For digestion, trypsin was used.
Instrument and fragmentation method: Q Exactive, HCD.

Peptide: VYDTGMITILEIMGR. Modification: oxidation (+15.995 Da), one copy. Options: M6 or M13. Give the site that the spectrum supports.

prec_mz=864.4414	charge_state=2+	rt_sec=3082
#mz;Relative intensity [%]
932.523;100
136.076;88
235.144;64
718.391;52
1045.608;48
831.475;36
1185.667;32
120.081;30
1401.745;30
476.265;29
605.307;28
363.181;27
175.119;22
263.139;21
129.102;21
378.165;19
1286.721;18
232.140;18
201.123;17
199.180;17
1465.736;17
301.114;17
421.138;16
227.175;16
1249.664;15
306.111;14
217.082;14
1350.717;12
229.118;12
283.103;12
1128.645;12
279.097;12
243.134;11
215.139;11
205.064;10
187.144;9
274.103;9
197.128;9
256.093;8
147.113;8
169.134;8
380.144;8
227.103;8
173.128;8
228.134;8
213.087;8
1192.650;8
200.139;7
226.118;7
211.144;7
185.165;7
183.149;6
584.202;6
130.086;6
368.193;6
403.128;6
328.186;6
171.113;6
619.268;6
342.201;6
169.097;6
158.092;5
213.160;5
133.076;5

The modification is placed on M6, which gives VYDTGM[Oxidation]ITILEIMGR. Checked against y6 at 718.391, y8 at 932.523 and y9 at 1045.608: M6 fits, no fit for M13.

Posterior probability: 99%
Explained peaks:
- y8, 932.523
- imm Y, 136.076
- a2, 235.144
- y6, 718.391
- y9, 1045.608
- y7, 831.475
- y11-CH4SO, 1185.667
- y13-CH4SO, 1401.745
- y4, 476.265
- y5, 605.307
- y3, 363.181
- y1, 175.119
- b2, 263.139
- b3, 378.165
- y12-CH4SO, 1286.721
- y2, 232.140
- IL-CO internal, 199.180
- y13, 1465.736
- DTGM[Oxidation] internal, 421.138
- IL internal, 227.175
- y11, 1249.664
- TGM[Oxidation] internal, 306.111
- DT internal, 217.082
- y12, 1350.717
- y10-CH4SO, 1128.645
- YD internal, 279.097
- LE internal, 243.134
- IT internal, 215.139
- GM[Oxidation] internal, 205.064
- IT-CO internal, 187.144
- DTG internal, 274.103
- IT-H2O internal, 197.128
- DTG-H2O internal, 256.093
- YDT internal, 380.144
- y10, 1192.650
- b6-CH4SO, 619.268
- y1-NH3, 158.092